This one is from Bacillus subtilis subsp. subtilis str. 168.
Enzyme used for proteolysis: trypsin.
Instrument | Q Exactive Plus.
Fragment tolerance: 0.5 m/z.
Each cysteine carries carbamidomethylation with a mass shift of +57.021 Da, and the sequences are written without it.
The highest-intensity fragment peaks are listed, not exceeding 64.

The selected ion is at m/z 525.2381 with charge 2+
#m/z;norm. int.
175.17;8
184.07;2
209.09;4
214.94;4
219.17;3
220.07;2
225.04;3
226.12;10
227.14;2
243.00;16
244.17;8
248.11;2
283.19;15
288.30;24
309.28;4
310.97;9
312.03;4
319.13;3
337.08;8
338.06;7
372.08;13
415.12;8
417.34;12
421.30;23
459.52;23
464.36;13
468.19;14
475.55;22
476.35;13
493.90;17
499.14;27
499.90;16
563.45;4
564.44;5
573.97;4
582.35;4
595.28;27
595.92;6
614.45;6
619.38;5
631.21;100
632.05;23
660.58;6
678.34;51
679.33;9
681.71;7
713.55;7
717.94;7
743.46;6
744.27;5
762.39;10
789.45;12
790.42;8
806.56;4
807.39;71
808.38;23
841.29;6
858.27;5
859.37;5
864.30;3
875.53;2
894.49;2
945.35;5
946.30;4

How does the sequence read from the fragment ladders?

Given a precursor m/z of 525.2381 and a charge of 2+, the neutral mass equals 1048.462 Da.

With water plus a proton (19.018) as the starting point, the y ladder from the C-terminus reads:
y1 175.17: +156.15 = R
y2 288.30: +113.13 = L/I
y3 417.34: +129.04 = E
y4 564.44: +147.10 = a mass that would fit F, or M(+15.99)
y5 678.34: +113.90 = N
y6 807.39: +129.05 = E
End of the y ladder to MH+: 242.08 = a gap that could be E + L/I, or K/Q + N

b ions: N-terminus first, starting mass one proton (1.007):
b2 243.00: +241.99 = a gap that could be E + L/I, or K/Q + N
b3 372.08: +129.08 = E
b ion 762.39: +390.31 = residues not identified by this step
b ion 875.53: +113.14 = L/I
Mass difference, last b ion to MH+ minus H2O: 155.93 = R

Putting the steps together: {241.99}EN{147.10}ELR. This is not a full sequence. Mass does not tell L from I, so L stands for either.

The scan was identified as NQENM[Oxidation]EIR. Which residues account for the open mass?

Gap 241.99 -> NQ (242.102)
Gap 147.10 -> M[Oxidation] (147.035)
Total: 1048.461 Da calculated, 1048.462 Da from the precursor.

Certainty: 0.99
Matched peaks:
- 175.17: y1
- 225.04: b2-H2O
- 226.12: b2-NH3
- 243.00: b2
- 288.30: y2
- 372.08: b3
- 417.34: y3
- 468.19: b4-H2O or y7^2
- 564.44: y4
- 678.34: y5
- 679.33: y5+i
- 762.39: b6
- 789.45: y6-H2O
- 807.39: y6
- 808.38: y6+i
- 858.27: b7-NH3
- 875.53: b7